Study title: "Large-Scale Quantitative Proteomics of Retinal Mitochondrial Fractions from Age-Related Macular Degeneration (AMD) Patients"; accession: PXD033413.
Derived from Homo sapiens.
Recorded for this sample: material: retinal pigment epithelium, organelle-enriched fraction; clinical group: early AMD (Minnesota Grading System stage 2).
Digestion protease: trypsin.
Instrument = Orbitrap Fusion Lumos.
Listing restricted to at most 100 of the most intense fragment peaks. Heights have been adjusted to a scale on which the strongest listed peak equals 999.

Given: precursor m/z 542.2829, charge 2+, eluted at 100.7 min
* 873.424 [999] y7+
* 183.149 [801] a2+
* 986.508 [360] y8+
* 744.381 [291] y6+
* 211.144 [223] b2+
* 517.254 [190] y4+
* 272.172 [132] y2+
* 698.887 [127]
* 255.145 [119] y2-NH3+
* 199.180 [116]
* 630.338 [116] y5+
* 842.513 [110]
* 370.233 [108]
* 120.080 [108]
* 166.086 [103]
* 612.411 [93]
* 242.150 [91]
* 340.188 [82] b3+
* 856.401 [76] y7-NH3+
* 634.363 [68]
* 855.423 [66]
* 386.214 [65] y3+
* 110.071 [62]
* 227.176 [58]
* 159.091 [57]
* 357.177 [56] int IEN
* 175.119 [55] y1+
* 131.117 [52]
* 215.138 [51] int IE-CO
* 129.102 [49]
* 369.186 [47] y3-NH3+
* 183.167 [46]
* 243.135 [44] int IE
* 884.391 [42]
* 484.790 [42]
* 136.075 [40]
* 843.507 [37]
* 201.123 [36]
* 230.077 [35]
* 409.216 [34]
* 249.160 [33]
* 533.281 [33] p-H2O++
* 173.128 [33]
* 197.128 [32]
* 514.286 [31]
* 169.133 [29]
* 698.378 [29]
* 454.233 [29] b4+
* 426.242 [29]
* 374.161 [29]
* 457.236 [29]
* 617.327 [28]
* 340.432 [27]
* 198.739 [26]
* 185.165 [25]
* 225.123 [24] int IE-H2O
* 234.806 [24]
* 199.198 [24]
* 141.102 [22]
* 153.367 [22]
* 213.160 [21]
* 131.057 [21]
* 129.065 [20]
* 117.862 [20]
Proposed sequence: PIENLMNPR [0.99]
Modified residues: none; Precursor mass error: -2.8 ppm; Explained intensity: 64%; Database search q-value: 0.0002; Order taken from the database: none